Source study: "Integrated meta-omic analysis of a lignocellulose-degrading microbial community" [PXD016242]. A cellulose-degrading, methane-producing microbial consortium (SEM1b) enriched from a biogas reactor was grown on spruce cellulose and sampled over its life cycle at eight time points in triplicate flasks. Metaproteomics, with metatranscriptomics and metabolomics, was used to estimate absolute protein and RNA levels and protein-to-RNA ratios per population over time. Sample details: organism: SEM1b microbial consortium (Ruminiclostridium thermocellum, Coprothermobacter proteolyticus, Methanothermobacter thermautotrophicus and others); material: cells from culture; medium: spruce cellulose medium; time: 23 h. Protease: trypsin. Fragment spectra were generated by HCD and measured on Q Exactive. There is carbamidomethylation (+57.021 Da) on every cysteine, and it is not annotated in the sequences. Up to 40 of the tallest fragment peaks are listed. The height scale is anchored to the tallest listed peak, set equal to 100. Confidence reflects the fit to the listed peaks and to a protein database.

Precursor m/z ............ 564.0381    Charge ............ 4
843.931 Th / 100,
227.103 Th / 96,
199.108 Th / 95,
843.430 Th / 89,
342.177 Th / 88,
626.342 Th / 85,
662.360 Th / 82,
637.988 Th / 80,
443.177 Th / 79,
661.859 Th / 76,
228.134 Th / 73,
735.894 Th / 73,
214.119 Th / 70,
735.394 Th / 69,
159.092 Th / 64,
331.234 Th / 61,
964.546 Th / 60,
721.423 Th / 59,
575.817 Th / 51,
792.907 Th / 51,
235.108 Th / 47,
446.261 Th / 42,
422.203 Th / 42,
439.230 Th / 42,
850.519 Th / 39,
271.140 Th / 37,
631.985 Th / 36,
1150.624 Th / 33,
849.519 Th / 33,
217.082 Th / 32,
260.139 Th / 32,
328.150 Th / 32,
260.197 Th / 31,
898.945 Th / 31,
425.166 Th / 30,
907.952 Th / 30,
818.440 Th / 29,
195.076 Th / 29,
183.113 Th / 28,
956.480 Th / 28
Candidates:
#1 AGVNPETDFATWDKFKDALK | very high, 99%
Formula: C103H153N25O32 | Share of listed intensity explained: 88% | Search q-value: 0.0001 | Source protein: Extracellular solute-binding protein family 1 (Cthe_1020, A3DE73) | Protein positions: 177-196 | Precursor neutral mass: 2252.123 Da | Stretches of unproven order: A1-V3, F15-K16, L19-K20
Labelled peaks: imm W (159.09); int PE-28 (199.11); int VN (214.12); int TD (217.08); int PE (227.10); b3 (228.13); y2 (260.20); int GVN (271.14); int PET (328.15); y3 (331.23); b4 (342.18); b5-17 (422.20); b5 (439.23); int PETD (443.18); y4 (446.26); y9^2+ (575.82); y10^2+ (626.34); y16^3+ (637.99); y11^2+ (661.86); y11^2+ isotope (662.36); y6 (721.42); y12^2+ (735.39); y12^2+ isotope (735.89); y13^2+ (792.91); y14^2+ (843.43); y14^2+ isotope (843.93); y7 (849.52); y15-18^2+ (898.95); y15^2+ (907.95); y16^2+ (956.48); y8 (964.55); y9 (1150.62)